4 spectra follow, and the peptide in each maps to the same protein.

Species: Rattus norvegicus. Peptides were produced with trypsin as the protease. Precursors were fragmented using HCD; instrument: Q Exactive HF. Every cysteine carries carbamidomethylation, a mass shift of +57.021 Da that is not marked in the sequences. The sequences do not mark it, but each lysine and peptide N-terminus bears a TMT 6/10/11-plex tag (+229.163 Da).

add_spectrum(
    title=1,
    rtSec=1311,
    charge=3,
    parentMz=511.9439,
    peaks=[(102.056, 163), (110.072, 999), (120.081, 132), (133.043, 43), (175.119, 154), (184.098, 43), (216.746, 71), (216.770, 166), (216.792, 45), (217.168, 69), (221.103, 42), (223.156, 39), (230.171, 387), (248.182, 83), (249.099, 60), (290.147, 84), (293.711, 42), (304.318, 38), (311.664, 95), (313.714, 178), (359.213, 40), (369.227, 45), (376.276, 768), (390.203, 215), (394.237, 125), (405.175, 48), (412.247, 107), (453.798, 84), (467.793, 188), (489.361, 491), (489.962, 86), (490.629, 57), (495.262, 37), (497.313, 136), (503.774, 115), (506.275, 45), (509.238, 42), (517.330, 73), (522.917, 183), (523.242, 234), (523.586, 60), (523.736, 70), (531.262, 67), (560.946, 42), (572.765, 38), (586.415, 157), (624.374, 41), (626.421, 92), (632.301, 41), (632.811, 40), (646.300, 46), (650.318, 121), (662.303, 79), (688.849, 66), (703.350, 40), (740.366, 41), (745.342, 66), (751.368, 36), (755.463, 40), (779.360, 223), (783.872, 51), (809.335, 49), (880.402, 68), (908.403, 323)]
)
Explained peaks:
y1 +K: 376.276
y2 +I: 489.361
y3 +H: 626.421
y3++: 313.714
y4 +E: 755.463
b1 +C: 390.203
b3 +PY: 650.318
b4 +E: 779.360
b5 +E: 908.403
y4-H2O++: 369.227
b3-H2O: 632.301
a4: 751.368
int EEHI: 509.238
immonium E: 102.056
immonium H: 110.072
immonium C(cam): 133.043
cleaved tag: 230.171
What it could be: {"CPYEEHIK": "99%"}

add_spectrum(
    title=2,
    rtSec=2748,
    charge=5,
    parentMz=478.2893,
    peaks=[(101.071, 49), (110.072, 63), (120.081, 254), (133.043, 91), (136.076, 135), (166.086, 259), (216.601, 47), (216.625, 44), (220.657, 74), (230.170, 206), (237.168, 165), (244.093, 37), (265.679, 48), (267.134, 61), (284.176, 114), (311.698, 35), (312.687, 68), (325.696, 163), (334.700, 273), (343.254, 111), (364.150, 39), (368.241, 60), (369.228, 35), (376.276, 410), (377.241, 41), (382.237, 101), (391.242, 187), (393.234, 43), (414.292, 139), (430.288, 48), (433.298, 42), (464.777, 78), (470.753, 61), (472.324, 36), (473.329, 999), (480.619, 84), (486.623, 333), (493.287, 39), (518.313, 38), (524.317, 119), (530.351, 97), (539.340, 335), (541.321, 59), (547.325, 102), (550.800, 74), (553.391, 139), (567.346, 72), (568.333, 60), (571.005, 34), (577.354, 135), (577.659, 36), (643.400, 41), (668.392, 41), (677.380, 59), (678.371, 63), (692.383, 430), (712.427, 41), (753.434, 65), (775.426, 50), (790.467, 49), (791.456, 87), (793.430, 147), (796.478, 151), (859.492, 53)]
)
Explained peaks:
y1 +K: 376.276
y2 +P: 473.329
y2++: 237.168
b2 +SI: 430.288
b3 +H: 567.346
b3++: 284.176
b4 +T: 668.392
b4++: 334.700
b5++ +L: 391.242
b6++ +F: 464.777
b7++ +G: 493.287
b8++ +D: 550.800
b9+++ +K: 486.623
b10+++ +L: 524.317
b11+++ +C: 577.659
b4-H2O++: 325.696
b5-H2O++: 382.237
precursor+++: 796.478
int GDKL: 643.400
int FGDK: 677.380
immonium H: 110.072
immonium F: 120.081
immonium C(cam): 133.043
cleaved tag: 230.170
What it could be: {"SIHTLFGDKLCAIPK": "99%"}

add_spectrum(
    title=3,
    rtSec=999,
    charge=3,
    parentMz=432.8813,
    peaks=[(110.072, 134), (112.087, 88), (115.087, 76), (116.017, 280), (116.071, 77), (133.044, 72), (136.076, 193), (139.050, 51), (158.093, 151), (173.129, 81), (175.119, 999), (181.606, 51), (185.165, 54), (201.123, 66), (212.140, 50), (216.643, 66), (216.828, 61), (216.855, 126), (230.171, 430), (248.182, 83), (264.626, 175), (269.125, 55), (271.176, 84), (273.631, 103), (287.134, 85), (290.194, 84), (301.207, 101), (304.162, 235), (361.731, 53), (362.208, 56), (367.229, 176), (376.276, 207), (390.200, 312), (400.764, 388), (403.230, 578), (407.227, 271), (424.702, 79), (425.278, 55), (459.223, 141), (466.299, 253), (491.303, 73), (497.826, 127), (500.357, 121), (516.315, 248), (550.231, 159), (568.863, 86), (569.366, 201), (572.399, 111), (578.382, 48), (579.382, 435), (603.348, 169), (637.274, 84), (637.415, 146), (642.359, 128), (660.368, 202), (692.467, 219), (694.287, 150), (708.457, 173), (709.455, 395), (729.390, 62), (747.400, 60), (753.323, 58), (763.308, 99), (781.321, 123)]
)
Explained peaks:
y1 +R: 175.119
y2 +E: 304.162
y3 +V: 403.230
y4 +L: 516.315
y5 +S: 603.348
y6 +G: 660.368
y7 +S: 747.400
b1 +C: 390.200
b2 +C: 550.231
b4 +SG: 694.287
b5 +S: 781.321
y1-NH3: 158.093
y2-NH3: 287.134
y6-H2O: 642.359
y7-H2O: 729.390
b5-H2O: 763.308
a1: 362.208
a5: 753.323
immonium R-NH3: 112.087
immonium C(cam): 133.044
cleaved tag: 230.171
What it could be: {"CCSGSLVER": "99%"}

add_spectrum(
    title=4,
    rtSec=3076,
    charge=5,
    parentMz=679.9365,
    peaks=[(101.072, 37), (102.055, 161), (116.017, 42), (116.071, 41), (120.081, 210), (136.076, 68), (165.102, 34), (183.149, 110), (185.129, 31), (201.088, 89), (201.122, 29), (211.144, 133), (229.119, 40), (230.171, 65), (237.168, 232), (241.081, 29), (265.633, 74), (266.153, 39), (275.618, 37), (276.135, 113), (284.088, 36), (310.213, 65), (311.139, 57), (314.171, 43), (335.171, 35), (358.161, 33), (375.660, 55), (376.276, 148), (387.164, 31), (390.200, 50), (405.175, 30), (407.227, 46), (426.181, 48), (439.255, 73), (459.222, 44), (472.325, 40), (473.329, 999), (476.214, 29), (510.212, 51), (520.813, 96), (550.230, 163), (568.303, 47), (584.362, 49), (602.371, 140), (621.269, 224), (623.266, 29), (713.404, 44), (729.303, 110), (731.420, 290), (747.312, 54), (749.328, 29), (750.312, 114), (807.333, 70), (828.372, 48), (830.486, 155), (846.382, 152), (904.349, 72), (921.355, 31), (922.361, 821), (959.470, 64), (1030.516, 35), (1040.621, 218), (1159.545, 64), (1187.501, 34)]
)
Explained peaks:
y1 +K: 376.276
y2 +P: 473.329
y2++: 237.168
y3 +E: 602.371
y4 +E: 731.420
y5 +V: 830.486
y7 +PL: 1040.621
y7++: 520.813
b1 +C: 390.200
b2 +C: 550.230
b3 +A: 621.269
b4 +E: 750.312
b5 +G: 807.333
b6 +D: 922.361
b9 +PPA: 1187.501
y3-H2O: 584.362
y4-H2O: 713.404
y5-NH3++: 407.227
b6-H2O: 904.349
int PL-CO: 183.149
int LA: 185.129
int AE: 201.088
int TV: 201.122
int PL: 211.144
int VE: 229.119
int FQ: 276.135
int PLV: 310.213
int LAE: 314.171
int VEE: 358.161
int EFQ-H2O: 387.164
int EFQ: 405.175
int PPAC: 426.181
int PLVE: 439.255
int AEFQ: 476.214
immonium Q: 101.072
immonium E: 102.055
immonium F: 120.081
immonium Y: 136.076
cleaved tag: 230.171
What it could be: {"CCAEGDPPACYGTVLAEFQPLVEEPK": "99%"}

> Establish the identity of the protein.
Albumin (Alb, P02770).

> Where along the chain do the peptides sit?
CPYEEHIK (58-65), SIHTLFGDKLCAIPK (89-103), CCAEGDPPACYGTVLAEFQPLVEEPK (384-409), CCSGSLVER (500-508).

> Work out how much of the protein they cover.
A total of 58 of 608 residues (10%).